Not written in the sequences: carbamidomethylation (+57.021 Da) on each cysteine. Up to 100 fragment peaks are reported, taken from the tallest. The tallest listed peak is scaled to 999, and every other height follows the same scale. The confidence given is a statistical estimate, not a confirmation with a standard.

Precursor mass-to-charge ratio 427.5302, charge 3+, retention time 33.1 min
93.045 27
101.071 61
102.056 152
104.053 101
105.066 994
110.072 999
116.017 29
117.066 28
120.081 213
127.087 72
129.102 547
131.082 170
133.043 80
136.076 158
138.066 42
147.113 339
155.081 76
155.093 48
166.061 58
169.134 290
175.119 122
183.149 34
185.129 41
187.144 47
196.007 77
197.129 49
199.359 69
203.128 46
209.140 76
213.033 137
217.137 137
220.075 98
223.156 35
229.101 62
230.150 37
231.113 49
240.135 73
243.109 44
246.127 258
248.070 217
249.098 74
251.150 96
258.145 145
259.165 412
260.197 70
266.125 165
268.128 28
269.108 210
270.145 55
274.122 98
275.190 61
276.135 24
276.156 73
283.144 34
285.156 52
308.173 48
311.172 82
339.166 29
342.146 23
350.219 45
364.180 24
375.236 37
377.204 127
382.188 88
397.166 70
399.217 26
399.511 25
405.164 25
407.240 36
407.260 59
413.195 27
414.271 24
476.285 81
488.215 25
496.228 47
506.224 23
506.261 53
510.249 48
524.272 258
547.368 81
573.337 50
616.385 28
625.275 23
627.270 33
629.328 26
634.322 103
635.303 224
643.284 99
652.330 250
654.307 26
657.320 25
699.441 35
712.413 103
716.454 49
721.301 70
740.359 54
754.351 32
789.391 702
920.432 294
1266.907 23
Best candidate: SCLMHQFTEK 0.99
Formula: C54H85N15O17S2; Monoisotopic mass: 1279.5689 Da; Precursor mass error: -0.1 ppm; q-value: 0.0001; Protein: Ras-related protein Rab-14 (C4PY91); Taxon: Schistosoma mansoni; Neutral mass: 1279.569 Da; Order not shown by the fragments: S1-C2
Fragment annotation: [(101.071, "imm(Q)"), (102.056, "imm(E)"), (104.053, "imm(M)"), (110.072, "imm(H)"), (120.081, "imm(F)"), (129.102, "y1-H2O"), (133.043, "imm(C(cam))"), (147.113, "y1"), (220.075, "a2"), (248.070, "b2"), (258.145, "y2-H2O"), (276.156, "y2"), (377.204, "y3"), (382.188, "int(LMH)"), (397.166, "int(MHQ)"), (405.164, "int(CLM)"), (413.195, "int(HQF)"), (506.224, "int(QFTE)"), (506.261, "y4-H2O"), (510.249, "int(LMHQ)"), (524.272, "y4"), (634.322, "y5-H2O"), (635.303, "y5-NH3"), (652.330, "y5"), (789.391, "y6"), (920.432, "y7")]

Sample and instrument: Taxon: Schistosoma mansoni. The sample: material: esophageal fragment; time: adult, 45 days after mouse infection. The digest was prepared with trypsin.